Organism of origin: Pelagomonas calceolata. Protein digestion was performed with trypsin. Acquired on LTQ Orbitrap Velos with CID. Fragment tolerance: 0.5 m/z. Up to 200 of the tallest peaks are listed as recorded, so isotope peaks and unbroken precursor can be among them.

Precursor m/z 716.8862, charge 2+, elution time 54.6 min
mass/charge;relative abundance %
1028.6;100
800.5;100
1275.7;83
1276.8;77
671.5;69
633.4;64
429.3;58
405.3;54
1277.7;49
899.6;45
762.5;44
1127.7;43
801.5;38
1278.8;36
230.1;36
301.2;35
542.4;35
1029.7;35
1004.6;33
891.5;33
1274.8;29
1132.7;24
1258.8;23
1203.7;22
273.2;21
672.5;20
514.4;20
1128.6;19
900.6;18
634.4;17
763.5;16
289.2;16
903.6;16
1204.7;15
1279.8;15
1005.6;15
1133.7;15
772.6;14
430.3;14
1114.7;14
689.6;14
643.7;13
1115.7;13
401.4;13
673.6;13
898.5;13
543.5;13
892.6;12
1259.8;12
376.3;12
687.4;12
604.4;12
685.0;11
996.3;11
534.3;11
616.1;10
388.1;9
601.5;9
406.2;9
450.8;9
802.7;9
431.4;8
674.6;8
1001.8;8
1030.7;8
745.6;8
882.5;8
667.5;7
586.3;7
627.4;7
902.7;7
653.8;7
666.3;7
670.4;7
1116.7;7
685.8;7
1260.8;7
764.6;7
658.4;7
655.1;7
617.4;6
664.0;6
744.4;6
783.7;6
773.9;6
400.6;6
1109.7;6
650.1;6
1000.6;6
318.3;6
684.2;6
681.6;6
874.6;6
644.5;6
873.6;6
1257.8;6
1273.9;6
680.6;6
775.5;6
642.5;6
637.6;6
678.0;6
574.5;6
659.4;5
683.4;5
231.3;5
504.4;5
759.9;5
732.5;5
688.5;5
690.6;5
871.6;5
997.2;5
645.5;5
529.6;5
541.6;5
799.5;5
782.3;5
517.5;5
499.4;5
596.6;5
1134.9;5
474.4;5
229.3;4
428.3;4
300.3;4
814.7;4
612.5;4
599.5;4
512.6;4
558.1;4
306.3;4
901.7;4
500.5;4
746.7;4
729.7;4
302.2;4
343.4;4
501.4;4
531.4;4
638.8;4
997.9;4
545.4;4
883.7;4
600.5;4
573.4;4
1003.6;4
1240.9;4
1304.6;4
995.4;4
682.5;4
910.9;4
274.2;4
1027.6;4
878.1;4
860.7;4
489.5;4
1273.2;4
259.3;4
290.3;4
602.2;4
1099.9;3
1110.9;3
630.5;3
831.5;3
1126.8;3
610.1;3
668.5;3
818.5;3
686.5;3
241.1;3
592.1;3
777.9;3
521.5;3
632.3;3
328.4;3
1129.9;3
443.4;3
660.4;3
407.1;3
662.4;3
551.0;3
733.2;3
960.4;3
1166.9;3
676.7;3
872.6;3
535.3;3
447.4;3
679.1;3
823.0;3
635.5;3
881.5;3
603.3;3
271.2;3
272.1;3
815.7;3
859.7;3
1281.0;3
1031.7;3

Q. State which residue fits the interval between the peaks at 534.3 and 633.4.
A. The difference is 99.1, which corresponds to valine (V), residue mass 99.1.

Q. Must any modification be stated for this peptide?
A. Yes (a TMT 6/10/11-plex tag on the N-terminus).

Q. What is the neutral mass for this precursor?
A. 1431.758 Da = 2 × (m/z − 1.00728).

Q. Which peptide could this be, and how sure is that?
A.
* [TMT6plex]-AQLEEVEVMR (confidence 99%)

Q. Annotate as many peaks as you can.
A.
1028.6,b7+
800.5,b5+
671.5,b4+
633.4,y5+
429.3,b2+
405.3,y3+
899.6,b6+
762.5,y6+
1127.7,b8+
801.5,b5+ M+1
301.2,b1+
542.4,b3+
1029.7,b7+ M+1
1004.6,y8+
891.5,y7+
1132.7,y9+
1258.8,b9+
672.5,b4+ M+1
514.4,a3+
1128.6,b8+ M+1
900.6,b6+ M+1
634.4,y5+ M+1
763.5,y6+ M+1
1005.6,y8+ M+1
1133.7,y9+ M+1
430.3,b2+ M+1
1114.7,y9-H2O+
401.4,a2+
543.5,b3+ M+1
892.6,y7+ M+1
1259.8,b9+ M+1
534.3,y4+
406.2,y3+ M+1
1109.7,b8-H2O+
306.3,y2+
1110.9,b8-H2O+ M+1
535.3,y4+ M+1
881.5,b6-H2O+

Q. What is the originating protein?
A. Uncharacterized protein (PECAL_2P24290, A0A8J2WVS5), residues 539 to 548.

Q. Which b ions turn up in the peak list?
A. b1, b2, b3, b4, b5, b6, b7, b8 and b9.